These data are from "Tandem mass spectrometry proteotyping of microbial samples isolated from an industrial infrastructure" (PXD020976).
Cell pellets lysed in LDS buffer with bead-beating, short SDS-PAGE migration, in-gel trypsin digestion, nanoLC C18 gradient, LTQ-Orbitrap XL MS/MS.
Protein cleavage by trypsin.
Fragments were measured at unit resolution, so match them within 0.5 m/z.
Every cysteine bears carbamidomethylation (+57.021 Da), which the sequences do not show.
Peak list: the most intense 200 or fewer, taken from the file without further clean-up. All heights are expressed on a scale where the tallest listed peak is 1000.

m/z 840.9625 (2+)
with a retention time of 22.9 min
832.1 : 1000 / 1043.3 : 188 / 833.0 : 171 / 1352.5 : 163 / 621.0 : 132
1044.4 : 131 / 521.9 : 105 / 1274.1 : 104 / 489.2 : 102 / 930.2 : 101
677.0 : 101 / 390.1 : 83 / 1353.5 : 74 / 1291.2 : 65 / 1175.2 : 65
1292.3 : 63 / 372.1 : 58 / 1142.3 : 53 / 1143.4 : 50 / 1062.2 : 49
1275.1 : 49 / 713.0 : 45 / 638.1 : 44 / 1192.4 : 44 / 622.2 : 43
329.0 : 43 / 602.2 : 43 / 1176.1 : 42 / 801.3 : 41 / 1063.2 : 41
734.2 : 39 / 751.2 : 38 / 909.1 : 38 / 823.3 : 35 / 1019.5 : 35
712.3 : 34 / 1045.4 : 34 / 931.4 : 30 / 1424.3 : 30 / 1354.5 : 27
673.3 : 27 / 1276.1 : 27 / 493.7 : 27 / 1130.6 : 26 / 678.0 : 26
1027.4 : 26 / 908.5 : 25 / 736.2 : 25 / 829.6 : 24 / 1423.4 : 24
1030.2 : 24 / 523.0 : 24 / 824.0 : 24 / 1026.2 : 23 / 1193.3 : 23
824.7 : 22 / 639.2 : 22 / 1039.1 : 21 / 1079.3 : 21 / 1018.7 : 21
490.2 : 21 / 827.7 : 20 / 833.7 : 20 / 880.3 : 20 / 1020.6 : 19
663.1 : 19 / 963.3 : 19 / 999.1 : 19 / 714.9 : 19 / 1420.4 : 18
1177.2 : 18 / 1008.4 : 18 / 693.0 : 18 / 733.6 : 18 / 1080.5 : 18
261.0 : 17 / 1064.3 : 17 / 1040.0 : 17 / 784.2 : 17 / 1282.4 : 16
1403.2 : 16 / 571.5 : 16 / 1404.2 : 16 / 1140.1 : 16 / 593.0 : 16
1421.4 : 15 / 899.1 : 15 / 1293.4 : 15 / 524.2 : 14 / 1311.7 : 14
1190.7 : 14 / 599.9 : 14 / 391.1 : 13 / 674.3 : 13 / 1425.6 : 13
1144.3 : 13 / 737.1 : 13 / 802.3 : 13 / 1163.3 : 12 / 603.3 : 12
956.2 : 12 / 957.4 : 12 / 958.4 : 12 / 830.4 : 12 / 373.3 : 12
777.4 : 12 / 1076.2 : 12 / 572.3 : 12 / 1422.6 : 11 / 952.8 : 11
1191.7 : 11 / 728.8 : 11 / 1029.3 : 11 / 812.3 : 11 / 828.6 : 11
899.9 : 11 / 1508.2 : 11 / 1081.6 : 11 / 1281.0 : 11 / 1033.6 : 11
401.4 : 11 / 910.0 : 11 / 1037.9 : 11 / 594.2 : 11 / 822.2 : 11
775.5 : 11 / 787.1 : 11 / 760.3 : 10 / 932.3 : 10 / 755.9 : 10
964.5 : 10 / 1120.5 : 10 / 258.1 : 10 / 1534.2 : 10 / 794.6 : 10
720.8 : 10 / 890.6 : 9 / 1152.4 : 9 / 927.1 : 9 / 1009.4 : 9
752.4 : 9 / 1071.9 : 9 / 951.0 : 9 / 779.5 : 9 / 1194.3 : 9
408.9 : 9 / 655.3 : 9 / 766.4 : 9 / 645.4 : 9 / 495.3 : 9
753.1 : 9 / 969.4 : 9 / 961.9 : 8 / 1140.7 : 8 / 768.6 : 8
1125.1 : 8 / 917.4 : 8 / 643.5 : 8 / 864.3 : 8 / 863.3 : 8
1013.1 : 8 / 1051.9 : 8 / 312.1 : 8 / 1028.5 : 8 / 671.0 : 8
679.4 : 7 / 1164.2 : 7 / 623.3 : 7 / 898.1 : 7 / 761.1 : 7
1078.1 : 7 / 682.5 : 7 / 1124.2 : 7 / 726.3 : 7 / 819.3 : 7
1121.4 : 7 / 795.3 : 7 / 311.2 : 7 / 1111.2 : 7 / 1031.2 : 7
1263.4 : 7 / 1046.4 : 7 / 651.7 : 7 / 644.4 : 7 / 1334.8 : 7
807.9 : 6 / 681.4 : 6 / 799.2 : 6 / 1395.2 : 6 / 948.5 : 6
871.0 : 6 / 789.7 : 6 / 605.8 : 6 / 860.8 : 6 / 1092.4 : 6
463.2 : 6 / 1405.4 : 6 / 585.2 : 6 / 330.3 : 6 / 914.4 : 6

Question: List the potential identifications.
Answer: QEAPLVLEQALVENK
Confidence: almost certain, 99%
Other candidates: none in contention

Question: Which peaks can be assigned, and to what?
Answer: y3 (390.1); y4 (489.2); y5 (602.2); y6 (673.3); y7 (801.3); y8 (930.2); y9 (1043.3); y10 (1142.3); y12 (1352.5); y12^2 (677.0); y13^2 (712.3); b3 (329.0); b6 (638.1); b7 (751.2); b10 (1079.3); b11 (1192.4); y9-NH3 (1026.2); b5-NH3 (521.9); b6-NH3 (621.0); b7-NH3 (734.2); b10-NH3 (1062.2); precursor-H2O^2 (832.1); y3 M+1 (391.1); y4 M+1 (490.2); b5-NH3 M+1 (523.0); y5 M+1 (603.3); b6-NH3 M+1 (622.2); b6 M+1 (639.2); y6 M+1 (674.3); b7 M+1 (752.4); y7 M+1 (802.3); y8 M+1 (931.4); y9 M+1 (1044.4); b10-NH3 M+1 (1063.2); b10 M+1 (1080.5); b11 M+1 (1193.3); y12 M+1 (1353.5)